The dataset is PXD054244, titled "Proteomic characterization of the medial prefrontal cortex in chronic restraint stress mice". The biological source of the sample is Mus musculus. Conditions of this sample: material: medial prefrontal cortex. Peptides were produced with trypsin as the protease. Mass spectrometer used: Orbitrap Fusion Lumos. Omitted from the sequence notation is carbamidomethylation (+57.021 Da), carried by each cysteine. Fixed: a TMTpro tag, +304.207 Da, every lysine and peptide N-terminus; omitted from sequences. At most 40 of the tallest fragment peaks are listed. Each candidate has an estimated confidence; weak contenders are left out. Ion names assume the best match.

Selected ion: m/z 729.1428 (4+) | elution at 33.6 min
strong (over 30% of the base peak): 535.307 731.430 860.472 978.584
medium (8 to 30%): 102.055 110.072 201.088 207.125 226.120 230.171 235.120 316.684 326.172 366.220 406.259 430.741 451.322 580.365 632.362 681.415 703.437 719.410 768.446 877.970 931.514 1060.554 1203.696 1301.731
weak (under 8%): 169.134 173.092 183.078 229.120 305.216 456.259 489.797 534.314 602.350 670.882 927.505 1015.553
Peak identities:
451.322,y1 +K
580.365,y2 +E
681.415,y3 +T
768.446,y4 +S
978.584,y6 +PL
489.797,y6²⁺
1203.696,y8 +PQ
602.350,y8²⁺
670.882,y9²⁺ +H
719.410,y10²⁺ +P
877.970,y13²⁺ +EST
927.505,y14²⁺ +V
535.307,b2 +TE
632.362,b3 +P
731.430,b4 +V
860.472,b5 +E
931.514,b6 +A
1060.554,b7 +E
703.437,a4
173.092,internal EA-CO
183.078,internal EA-H2O
201.088,internal EA
207.125,internal PH-CO
226.120,internal PQ
229.120,internal VE
235.120,internal PH
326.172,internal EPV
102.055,Imm-E
110.072,Imm-H
305.216,whole tag
Candidates, best first: {"TEPVEAEVESTPHPQPLSTEK": "99%"}
Elemental formula: C115[13C]14H207N27[15N]4O44; Matched intensity: 84%; Bond coverage: 15 of 20; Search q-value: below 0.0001; Source protein: Band 4.1-like protein 3 (Epb41l3, Q9WV92); Protein positions: 669-689; Species: Mus musculus; Precursor neutral mass: 2912.542 Da